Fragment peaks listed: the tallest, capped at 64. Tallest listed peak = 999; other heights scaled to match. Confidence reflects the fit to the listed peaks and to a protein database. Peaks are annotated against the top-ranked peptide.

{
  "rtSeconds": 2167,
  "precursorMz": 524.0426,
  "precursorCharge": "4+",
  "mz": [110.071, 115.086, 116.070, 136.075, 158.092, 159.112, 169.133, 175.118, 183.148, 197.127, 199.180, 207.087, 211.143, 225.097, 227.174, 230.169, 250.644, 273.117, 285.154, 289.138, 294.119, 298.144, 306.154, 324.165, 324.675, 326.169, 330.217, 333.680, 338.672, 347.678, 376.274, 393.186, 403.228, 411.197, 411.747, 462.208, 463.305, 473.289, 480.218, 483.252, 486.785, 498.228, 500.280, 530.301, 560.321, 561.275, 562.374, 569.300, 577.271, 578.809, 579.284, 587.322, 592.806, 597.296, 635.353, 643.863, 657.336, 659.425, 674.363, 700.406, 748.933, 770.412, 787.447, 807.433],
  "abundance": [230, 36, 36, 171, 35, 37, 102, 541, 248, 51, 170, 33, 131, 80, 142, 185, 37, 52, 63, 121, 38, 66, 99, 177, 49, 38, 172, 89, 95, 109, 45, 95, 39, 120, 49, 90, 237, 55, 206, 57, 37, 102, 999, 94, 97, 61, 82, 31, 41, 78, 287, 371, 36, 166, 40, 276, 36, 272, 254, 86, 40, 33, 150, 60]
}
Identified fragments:
ion	m/z
H immonium	110.07
y1-NH3	158.09
a2	159.11
VP-CO internal	169.13
y1	175.12
PL-CO internal	183.15
VP internal	197.13
LL-CO internal	199.18
HS-H2O internal	207.09
PL internal	211.14
HS internal	225.10
LL internal	227.17
whole tag	230.17
y4++	250.64
y2-NH3	273.12
b3-H2O	306.15
b3	324.17
DPI internal	326.17
b7-H2O++	338.67
b7++	347.68
b4-H2O	393.19
y3	403.23
b4	411.20
K(+229.16)D internal	473.29
b5-H2O	480.22
y4-NH3	483.25
y6++	486.79
b5	498.23
y4	500.28
y7++	530.30
SK(+229.16)D internal	560.32
a6	569.30
y8-NH3++	578.81
b6-H2O	579.28
y8++	587.32
b6	597.30
y9-NH3++	635.35
y9++	643.86
NSK(+229.16)D internal	674.36
y10++	700.41
y11++	748.93
b8	807.43
Candidate: SVHSSVPLLNSK(+229.16)DPIDR (prob. 0.99)
Molecular formula: C88[13C]4H154N25[15N]O29 | Precursor error: -3.2 ppm | Explained intensity: 76% | Bonds covered: 12 of 16 | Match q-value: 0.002 | Source protein: Acetyl-CoA carboxylase 1 (Acaca, Q5SWU9) | Residues: 1904-1920

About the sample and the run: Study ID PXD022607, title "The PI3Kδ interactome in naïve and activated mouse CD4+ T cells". In terms of species, the sample is from Mus musculus. The sample: material: CD4+ T cell blasts; extract: streptavidin affinity purification; mixed: p110δ-AviTag vs control pull-down, unstimulated vs TCR-stimulated. Protease for the digest: trypsin. Instrument: Q Exactive Plus (fragmentation by HCD).